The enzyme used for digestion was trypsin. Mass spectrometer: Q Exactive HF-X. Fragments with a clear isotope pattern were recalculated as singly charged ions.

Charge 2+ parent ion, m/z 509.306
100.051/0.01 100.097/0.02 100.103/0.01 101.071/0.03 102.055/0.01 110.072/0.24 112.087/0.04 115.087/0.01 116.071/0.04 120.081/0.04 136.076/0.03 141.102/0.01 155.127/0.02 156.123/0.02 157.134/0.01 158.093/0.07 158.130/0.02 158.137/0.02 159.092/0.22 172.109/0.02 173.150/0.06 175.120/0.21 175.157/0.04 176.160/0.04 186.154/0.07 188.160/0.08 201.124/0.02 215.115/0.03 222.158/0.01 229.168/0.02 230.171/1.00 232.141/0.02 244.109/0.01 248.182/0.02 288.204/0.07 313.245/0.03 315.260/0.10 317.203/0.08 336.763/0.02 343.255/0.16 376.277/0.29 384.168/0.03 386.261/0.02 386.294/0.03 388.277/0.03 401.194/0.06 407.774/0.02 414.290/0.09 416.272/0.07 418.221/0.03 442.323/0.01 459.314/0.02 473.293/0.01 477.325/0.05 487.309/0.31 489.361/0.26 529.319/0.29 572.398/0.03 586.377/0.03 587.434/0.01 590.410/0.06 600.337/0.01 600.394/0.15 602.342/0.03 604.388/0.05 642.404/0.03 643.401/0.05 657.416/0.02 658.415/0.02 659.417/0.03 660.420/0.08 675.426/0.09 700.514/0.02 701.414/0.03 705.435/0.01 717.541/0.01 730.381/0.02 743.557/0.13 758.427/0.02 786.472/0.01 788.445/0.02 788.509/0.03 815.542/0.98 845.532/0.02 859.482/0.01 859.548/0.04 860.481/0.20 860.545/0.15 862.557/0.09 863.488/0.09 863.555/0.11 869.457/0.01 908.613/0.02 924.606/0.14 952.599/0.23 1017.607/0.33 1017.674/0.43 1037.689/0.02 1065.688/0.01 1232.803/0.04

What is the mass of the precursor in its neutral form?
It is 1016.597 Da, since (m/z − 1.00728) × 2 gives that value.

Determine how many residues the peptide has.
Number of residues: 7.

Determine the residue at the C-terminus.
Arginine, i.e. R.

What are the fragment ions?
175.120 is y1 +R; 232.141 is y2 +G; 418.221 is y3 +W; 602.342 is y5 +AI; 701.414 is y6 +V; 317.203 is b1 +(tmt)-S; 416.272 is b2 +V; 487.309 is b3 +A; 600.394 is b4 +I; 786.472 is b5 +W; 158.093 is y1-NH3; 215.115 is y2-NH3; 401.194 is y3-NH3; 388.277 is a2; 459.314 is a3; 572.398 is a4; 1017.607 is precursor; 112.087 is imm. R-NH3; 159.092 is imm. W; 230.171 is cleaved tag

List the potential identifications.
(tmt)-SVAIWGR (confidence 95%)

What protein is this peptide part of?
Peroxisomal leader peptide-processing protease (TYSND1, Q2T9J0), residues 390 to 396.